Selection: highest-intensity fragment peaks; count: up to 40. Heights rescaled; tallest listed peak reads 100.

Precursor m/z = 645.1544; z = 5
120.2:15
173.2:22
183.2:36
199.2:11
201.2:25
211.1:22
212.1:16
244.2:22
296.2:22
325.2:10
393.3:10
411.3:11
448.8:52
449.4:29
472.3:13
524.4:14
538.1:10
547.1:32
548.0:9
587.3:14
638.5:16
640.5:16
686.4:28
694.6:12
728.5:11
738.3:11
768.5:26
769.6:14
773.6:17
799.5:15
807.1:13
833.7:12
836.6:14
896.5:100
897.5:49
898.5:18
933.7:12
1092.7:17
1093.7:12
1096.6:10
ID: ISLPLPTFSSLNLRETNLESLPLVDTHSK (90%)
Explained intensity: 58% | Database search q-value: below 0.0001 | Protein: Vimentin (Vim, P20152) | Residues: 411-439 | Protein's organism: Mus musculus | Neutral mass: 3220.736 Da
Ion assignments:
- y4, 472.3
- y5, 587.3
- y6, 686.4
- y7, 799.5
- y8, 896.5
- y8++, 448.8
- y10, 1096.6
- b2, 201.2
- b4, 411.3
- b5, 524.4
- y14-H2O++, 768.5
- b2-H2O, 183.2
- b3-H2O, 296.2
- b4-H2O, 393.3
- b17-H2O++, 933.7
- a2, 173.2
- imm. F, 120.2
- y8 isotope, 897.5

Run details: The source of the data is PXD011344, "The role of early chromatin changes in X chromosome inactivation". Organism: Mus musculus. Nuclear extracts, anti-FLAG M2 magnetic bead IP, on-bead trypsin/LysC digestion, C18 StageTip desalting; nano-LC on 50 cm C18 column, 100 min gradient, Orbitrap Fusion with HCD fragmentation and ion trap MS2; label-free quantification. Sample conditions: strain: TX1072 female embryonic stem cell line or derived clone; material: embryonic stem cell nuclear extract; extract: anti-FLAG immunoprecipitation, on-bead digest. Cleaved with trypsin. Acquisition details: instrument Orbitrap Fusion, fragmentation HCD. The fragment scans are low resolution (about ±0.5 m/z).